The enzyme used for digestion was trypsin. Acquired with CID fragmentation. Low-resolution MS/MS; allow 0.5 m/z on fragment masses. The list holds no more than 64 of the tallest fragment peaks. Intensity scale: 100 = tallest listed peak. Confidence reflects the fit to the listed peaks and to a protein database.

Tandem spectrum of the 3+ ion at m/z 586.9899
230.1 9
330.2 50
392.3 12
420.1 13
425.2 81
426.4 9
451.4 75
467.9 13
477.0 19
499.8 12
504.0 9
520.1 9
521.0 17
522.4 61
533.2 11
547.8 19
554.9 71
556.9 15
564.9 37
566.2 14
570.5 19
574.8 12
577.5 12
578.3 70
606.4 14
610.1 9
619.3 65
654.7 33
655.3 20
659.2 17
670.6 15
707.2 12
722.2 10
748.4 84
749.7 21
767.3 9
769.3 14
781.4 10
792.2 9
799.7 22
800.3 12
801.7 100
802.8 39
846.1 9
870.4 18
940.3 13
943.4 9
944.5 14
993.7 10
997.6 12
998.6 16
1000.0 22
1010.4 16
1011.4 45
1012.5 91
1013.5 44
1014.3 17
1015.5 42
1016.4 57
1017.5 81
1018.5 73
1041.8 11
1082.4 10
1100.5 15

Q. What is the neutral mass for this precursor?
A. The expression (m/z − 1.00728) × 3 evaluates to 1757.948 Da.

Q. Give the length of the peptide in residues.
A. It contains 10 residues.

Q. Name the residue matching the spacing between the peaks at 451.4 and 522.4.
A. Here the gap is 71.0, a match for alanine (A) with its residue mass of 71.0.

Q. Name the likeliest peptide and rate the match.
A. (itraq8)-DSVTYTEHAK(itraq8)
Match confidence: 98%

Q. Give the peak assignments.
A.
330.2 → y(3)^2+
392.3 → a(1)
420.1 → b(1)
451.4 → y(1)
522.4 → y(2)
577.5 → y(7)^2+
578.3 → a(3)
606.4 → b(3)
619.3 → b(8)^2+
654.7 → b(9)^2+
670.6 → y(9)^2+
870.4 → b(5)
1100.5 → b(7)

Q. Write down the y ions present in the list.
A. y1, y2, y3, y7 and y9.

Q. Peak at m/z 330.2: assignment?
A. At m/z 330.2 the ion is y(3)^2+, which denotes the last 3 residues (HAK), charge 2+.

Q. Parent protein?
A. Histone H4 (HHF1, P02309), residues 69 to 78.